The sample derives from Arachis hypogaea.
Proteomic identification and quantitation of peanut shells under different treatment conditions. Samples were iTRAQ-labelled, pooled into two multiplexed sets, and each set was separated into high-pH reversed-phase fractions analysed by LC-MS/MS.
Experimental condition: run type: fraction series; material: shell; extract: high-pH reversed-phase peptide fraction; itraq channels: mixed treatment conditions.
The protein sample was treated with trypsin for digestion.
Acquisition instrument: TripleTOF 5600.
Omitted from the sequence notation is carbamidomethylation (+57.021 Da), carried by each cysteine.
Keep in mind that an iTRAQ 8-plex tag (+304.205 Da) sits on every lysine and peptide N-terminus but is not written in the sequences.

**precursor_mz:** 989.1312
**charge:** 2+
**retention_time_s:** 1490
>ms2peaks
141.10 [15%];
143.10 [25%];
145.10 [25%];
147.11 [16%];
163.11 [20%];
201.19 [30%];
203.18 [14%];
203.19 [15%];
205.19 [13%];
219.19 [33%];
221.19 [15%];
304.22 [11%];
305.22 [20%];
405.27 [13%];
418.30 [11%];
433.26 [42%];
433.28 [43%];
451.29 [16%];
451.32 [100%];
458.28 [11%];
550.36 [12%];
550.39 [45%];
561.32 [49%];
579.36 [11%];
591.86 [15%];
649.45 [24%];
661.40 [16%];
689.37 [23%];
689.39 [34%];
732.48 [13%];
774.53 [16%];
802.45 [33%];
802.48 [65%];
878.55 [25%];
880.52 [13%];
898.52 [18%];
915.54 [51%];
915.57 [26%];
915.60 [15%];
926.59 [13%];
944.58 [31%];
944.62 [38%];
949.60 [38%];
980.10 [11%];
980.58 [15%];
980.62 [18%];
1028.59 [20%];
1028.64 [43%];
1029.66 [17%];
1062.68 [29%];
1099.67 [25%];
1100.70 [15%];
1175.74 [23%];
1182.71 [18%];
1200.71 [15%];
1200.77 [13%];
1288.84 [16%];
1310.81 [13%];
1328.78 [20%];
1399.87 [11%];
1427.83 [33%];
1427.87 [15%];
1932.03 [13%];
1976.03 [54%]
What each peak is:
451.32: y1 +K
550.39: y2 +V
649.45: y3 +V
878.55: y5 +TQ
949.60: y6 +A
1062.68: y7 +L
1288.84: y9 +IL
433.28: b1 +Q
561.32: b2 +Q
689.39: b3 +Q
802.48: b4 +I
915.57: b5 +L
1028.64: b6 +L
1099.67: b7 +A
1200.71: b8 +T
1328.78: b9 +Q
1427.87: b10 +V
1399.87: y10-17
898.52: b5-17
1182.71: b8-18
405.27: a1
661.40: a3
980.10: parent-18(2+)
980.62: parent-17(2+)
Likeliest peptide: QQQILLATQVVK, probability 0.99
Modified residues: only the fixed ones
Precursor mass error: +11.9 ppm
Backbone bonds with an ion: 11 of 11
Observed mass: 1976.248 Da
Order not shown by the fragments: none